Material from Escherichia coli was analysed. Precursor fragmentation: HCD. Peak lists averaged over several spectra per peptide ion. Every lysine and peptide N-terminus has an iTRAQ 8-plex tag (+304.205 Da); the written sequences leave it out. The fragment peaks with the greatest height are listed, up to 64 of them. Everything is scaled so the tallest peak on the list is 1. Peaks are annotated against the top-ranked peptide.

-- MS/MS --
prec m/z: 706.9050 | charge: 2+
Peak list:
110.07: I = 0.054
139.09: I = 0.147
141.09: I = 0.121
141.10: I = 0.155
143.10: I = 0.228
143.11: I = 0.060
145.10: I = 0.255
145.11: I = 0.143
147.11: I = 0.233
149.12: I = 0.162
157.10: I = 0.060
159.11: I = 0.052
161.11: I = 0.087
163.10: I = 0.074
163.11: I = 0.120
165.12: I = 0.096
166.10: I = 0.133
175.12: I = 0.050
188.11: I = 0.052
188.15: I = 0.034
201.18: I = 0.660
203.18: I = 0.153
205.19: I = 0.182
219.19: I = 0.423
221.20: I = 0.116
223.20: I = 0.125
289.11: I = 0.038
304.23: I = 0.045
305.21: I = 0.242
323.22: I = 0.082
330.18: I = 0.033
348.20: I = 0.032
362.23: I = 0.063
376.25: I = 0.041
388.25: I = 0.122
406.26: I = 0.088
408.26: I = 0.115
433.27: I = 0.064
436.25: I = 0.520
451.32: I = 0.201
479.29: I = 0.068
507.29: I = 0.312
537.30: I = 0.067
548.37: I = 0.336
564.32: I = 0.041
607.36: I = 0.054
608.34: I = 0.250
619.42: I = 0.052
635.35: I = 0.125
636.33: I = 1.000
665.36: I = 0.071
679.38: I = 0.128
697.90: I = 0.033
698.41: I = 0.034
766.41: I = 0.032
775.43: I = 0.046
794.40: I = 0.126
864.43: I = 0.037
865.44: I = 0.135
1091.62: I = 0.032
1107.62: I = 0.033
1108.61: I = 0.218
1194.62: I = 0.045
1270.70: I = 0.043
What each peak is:
m/z 548.37: y2
m/z 305.21: cleaved tag
m/z 451.32: y1
m/z 865.44: b5
m/z 794.40: b4
m/z 406.26: b1
m/z 665.36: b3
m/z 537.30: b2
m/z 619.42: y3
m/z 698.41: parent-H2O++ M+1
m/z 697.90: parent-H2O++
m/z 766.41: a4
Putative peptide: TMQEAPK (90%)
Elemental formula: C47[13C]14H105N15[15N]2O18S
Theoretical neutral mass: 1411.7955 Da
From protein: Dihydropteroate synthase (folP, P0AC13)